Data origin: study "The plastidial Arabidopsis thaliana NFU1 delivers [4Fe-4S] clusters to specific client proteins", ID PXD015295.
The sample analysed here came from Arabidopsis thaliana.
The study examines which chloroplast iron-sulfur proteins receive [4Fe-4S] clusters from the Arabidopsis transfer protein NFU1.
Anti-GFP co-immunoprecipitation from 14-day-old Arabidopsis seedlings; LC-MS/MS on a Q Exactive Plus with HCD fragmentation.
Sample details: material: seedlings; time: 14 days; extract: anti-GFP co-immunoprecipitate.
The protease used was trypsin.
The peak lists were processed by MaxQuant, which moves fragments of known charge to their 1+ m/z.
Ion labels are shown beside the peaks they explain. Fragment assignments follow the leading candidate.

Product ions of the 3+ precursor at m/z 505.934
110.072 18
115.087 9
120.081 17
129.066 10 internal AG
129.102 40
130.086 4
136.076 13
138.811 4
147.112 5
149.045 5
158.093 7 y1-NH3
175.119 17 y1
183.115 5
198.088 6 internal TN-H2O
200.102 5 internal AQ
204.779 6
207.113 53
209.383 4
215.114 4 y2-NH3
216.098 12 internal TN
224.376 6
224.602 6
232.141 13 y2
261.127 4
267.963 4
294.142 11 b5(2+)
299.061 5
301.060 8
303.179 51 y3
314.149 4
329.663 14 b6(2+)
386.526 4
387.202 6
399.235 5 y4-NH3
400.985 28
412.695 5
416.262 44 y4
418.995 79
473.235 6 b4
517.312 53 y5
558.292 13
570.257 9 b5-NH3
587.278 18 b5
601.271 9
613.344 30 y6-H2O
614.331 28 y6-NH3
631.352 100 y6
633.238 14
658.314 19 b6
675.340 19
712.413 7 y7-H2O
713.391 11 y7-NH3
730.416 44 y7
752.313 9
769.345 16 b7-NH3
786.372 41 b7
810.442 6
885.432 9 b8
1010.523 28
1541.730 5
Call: KTNENAQVNTLAGR
Posterior probability: 0.99
Modified residues: none
Calculated monoisotopic mass: 1514.7801 Da
Share of listed intensity explained: 57%
Backbone bonds with an ion: 10 of 13
Neutral mass: 1514.780 Da
Cleavage: one end was not made by the enzyme
Residues the ladder does not order: K1-E4